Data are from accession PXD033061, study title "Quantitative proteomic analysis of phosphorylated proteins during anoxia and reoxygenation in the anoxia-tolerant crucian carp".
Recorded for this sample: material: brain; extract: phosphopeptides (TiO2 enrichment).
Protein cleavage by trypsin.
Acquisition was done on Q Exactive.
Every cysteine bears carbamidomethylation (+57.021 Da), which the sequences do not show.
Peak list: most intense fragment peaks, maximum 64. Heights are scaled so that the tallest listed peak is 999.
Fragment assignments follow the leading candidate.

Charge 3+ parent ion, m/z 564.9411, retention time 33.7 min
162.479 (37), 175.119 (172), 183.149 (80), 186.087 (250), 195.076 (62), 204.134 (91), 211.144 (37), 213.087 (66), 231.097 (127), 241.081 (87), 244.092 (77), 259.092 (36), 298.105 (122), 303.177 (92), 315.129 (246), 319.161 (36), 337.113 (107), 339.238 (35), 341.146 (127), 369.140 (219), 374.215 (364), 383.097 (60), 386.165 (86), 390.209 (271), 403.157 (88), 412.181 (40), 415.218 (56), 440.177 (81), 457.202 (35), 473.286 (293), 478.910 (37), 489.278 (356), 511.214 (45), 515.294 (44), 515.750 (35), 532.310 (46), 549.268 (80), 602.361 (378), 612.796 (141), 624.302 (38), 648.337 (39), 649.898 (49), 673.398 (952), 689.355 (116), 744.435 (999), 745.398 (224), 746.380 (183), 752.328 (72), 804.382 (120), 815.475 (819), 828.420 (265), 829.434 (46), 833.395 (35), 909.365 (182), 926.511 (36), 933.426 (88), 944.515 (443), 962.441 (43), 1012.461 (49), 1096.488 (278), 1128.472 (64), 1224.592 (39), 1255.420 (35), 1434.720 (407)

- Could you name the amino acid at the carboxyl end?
  Arginine (R)

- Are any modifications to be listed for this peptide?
  No.

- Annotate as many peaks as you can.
  * 175.12 = y1
* 231.10 = a2
* 241.08 = b2-H2O
* 259.09 = b2
* 303.18 = y2
* 339.24 = PLK internal
* 374.22 = y3
* 473.29 = y4
* 478.91 = y12³⁺
* 612.80 = y10²⁺
* 804.38 = y7
* 933.43 = y8
* 1096.49 = y9
* 1224.59 = y10
* 1434.72 = y12

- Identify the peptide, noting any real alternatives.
  1. EEPLKYEESDVAQR [firm, 99%]